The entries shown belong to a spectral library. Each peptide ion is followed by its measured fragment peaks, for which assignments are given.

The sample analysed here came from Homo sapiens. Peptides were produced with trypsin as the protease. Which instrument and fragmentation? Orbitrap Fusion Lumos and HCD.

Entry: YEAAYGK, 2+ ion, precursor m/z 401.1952
- 101.67 [2]
- 110.07 [31]
- 110.64 [2]
- 112.00 [2]
- 114.98 [2]
- 118.13 [3]
- 120.08 [15]
- 127.09 [8]
- 129.10 [31] y1-H2O+
- 130.09 [22] y1-NH3+
- 136.07 [6]
- 136.08 [100] Imm-Y
- 147.05 [6]
- 147.11 [32] y1+
- 155.09 [8]
- 157.13 [6]
- 158.09 [5]
- 175.12 [18]
- 178.34 [4]
- 186.13 [6] y2-H2O+
- 187.07 [4]
- 201.09 [5]
- 202.09 [6]
- 204.14 [31] y2+
- 215.14 [4]
- 240.17 [5]
- 249.10 [7]
- 258.11 [7]
- 265.12 [23] a2+
- 266.13 [21]
- 272.13 [8] EAA internal
- 277.12 [4]
- 293.12 [6] b2+
- 312.33 [4]
- 342.19 [6]
- 360.13 [4]
- 367.20 [31] y3+
- 377.16 [17]
- 377.31 [4]
- 383.10 [13]
- 383.21 [4]
- 387.17 [4]
- 388.15 [6]
- 395.17 [26]
- 402.97 [13]
- 405.18 [13]
- 407.27 [6]
- 419.00 [82]
- 427.28 [10]
- 438.24 [14] y4+
- 453.13 [4]
- 455.28 [7]
- 503.26 [8]
- 509.28 [21] y5+
- 514.25 [10]
- 542.24 [18]
- 596.80 [4]
- 616.34 [6]
- 617.33 [4]
- 620.31 [7] y6-H2O+
- 628.97 [4]
- 638.32 [9] y6+
- 641.67 [4]
- 647.35 [5]
- 657.55 [4]
- 664.37 [8]
P(correct): 0.99

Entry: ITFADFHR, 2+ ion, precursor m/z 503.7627
- 110.07 [6] Imm-H
- 110.08 [1]
- 116.07 [1]
- 120.08 [26] Imm-F
- 127.09 [2]
- 129.10 [6]
- 130.07 [1]
- 130.09 [3]
- 132.08 [2]
- 136.08 [6]
- 142.12 [11]
- 143.12 [2]
- 147.11 [5]
- 151.50 [1]
- 152.11 [2]
- 158.09 [2] y1-NH3+
- 169.13 [3]
- 170.26 [1]
- 171.11 [1]
- 173.13 [2]
- 175.12 [19] y1+
- 177.10 [7]
- 179.05 [2]
- 183.15 [2]
- 187.11 [2]
- 187.15 [27] a2+
- 191.12 [5] FA-CO internal
- 197.13 [10] b2-H2O+
- 201.12 [5]
- 211.14 [2]
- 215.14 [15] b2+
- 219.11 [5] FA internal
- 221.13 [21] TF-CO internal
- 226.12 [1]
- 231.11 [2] TF-H2O internal
- 244.13 [1]
- 246.13 [2]
- 249.12 [7] TF internal
- 249.16 [2]
- 252.15 [3]
- 255.18 [1]
- 285.13 [2]
- 288.20 [2]
- 295.15 [3]
- 300.06 [2]
- 307.14 [2]
- 312.18 [6] y2+
- 314.14 [2]
- 323.16 [6] y5++
- 334.14 [5] FAD internal
- 344.20 [5] b3-H2O+
- 381.21 [2]
- 396.70 [11] y6++
- 399.22 [1]
- 404.42 [1]
- 442.22 [2] y3-NH3+
- 443.21 [2]
- 447.22 [6] y7++
- 459.25 [40] y3+
- 468.25 [2]
- 498.22 [2]
- 498.30 [4]
- 499.23 [1]
- 511.28 [1]
- 557.26 [2] y4-NH3+
- 566.81 [2]
- 574.28 [31] y4+
- 593.32 [2]
- 601.37 [3]
- 611.39 [2]
- 612.40 [2]
- 616.82 [2]
- 618.28 [2]
- 628.29 [3] y5-NH3+
- 632.35 [2]
- 633.35 [3]
- 645.32 [66] y5+
- 721.32 [2]
- 732.37 [3]
- 774.38 [3]
- 775.36 [5] y6-NH3+
- 792.39 [100] y6+
- 802.38 [3]
- 838.45 [3]
- 849.41 [3]
- 875.42 [4] y7-H2O+
- 876.41 [3] y7-NH3+
- 893.43 [58] y7+
- 903.42 [4]
- 907.41 [2]
P(correct): 0.99

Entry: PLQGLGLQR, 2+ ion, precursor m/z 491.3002
- 110.07 [2]
- 115.09 [5]
- 120.07 [2]
- 120.08 [18]
- 129.10 [12]
- 130.09 [4]
- 136.08 [23]
- 143.12 [3]
- 147.11 [7]
- 155.08 [2]
- 158.09 [3] y1-NH3+
- 159.09 [3]
- 169.14 [2]
- 171.11 [2]
- 173.13 [2]
- 175.12 [8] y1+
- 181.10 [2]
- 183.11 [3]
- 183.15 [10] a2+
- 187.15 [3]
- 197.13 [3]
- 198.13 [8]
- 199.18 [2]
- 200.14 [3]
- 201.12 [2]
- 204.14 [3]
- 207.12 [7]
- 211.15 [4] b2+
- 212.10 [2]
- 213.09 [2]
- 215.14 [4]
- 216.10 [2]
- 217.14 [2]
- 218.15 [2]
- 226.12 [28]
- 228.14 [2]
- 229.12 [2]
- 230.15 [2]
- 231.10 [100]
- 233.17 [14]
- 235.11 [3]
- 242.15 [2]
- 244.10 [2]
- 245.13 [3]
- 246.13 [2]
- 248.16 [4]
- 249.13 [3]
- 260.20 [2]
- 261.16 [8]
- 262.15 [5]
- 263.11 [2]
- 263.14 [7]
- 264.15 [9]
- 274.12 [2]
- 277.12 [3]
- 280.13 [2]
- 297.16 [22]
- 297.20 [2]
- 299.17 [3]
- 303.18 [3] y2+
- 328.20 [3]
- 345.23 [2]
- 360.16 [2]
- 368.23 [4] a4+
- 378.17 [2]
- 386.21 [5]
- 396.23 [6] b4+
- 408.23 [5]
- 412.26 [3]
- 413.19 [2]
- 416.26 [2] y3+
- 433.77 [7]
- 473.29 [26] y4+
- 474.22 [2]
- 476.25 [3]
- 482.79 [5] parent-NH3++
- 488.25 [2]
- 519.26 [2]
- 545.35 [2]
- 549.30 [2] b6-NH3+
- 561.27 [11]
- 586.37 [32] y5+
- 615.31 [3]
- 620.33 [2]
- 637.33 [4]
- 658.38 [2]
- 663.33 [3]
- 674.35 [8]
- 685.44 [26]
- 745.42 [2]
- 746.43 [2]
- 756.48 [73]
- 777.21 [2]
- 778.64 [2]
- 810.41 [3]
- 818.40 [2]
- 853.44 [4]
- 867.52 [13] y8-NH3+
- 882.45 [2]
- 884.54 [18] y8+
P(correct): 0.98

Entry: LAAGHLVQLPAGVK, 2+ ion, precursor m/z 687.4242
- 110.07 [39] Imm-H
- 111.50 [12]
- 120.08 [81]
- 129.07 [19]
- 129.10 [67] y1-H2O+
- 130.09 [29] y1-NH3+
- 136.08 [26]
- 147.11 [42] y1+
- 151.55 [17]
- 157.13 [29] a2+
- 175.12 [36]
- 178.05 [28]
- 185.13 [21] b2+
- 204.14 [20]
- 211.14 [15]
- 215.14 [23]
- 226.12 [35] PAG internal
- 240.10 [42]
- 242.15 [30]
- 249.13 [30]
- 256.17 [27] b3+
- 258.11 [25]
- 266.12 [25] AGH internal
- 282.18 [30] LPA internal
- 288.20 [53]
- 311.17 [31]
- 325.19 [23] PAGV internal
- 372.17 [19]
- 388.22 [17]
- 404.24 [19]
- 410.24 [25] QLPA internal
- 422.25 [47] a5+
- 424.26 [40]
- 427.22 [17]
- 450.25 [48] b5+
- 465.76 [25]
- 467.66 [18]
- 471.30 [100] y5+
- 495.30 [24]
- 508.78 [18]
- 523.33 [25]
- 531.33 [19] y10++
- 535.34 [23]
- 563.33 [40] b6+
- 662.40 [20] b7+
- 712.44 [34] y7+
- 749.38 [22]
- 790.46 [26] b8+
- 811.52 [81]
- 874.46 [22]
- 903.55 [53] b9+
- 924.60 [40] y9+
- 930.52 [23]
- 1017.55 [26]
- 1132.54 [27]
P(correct): 0.99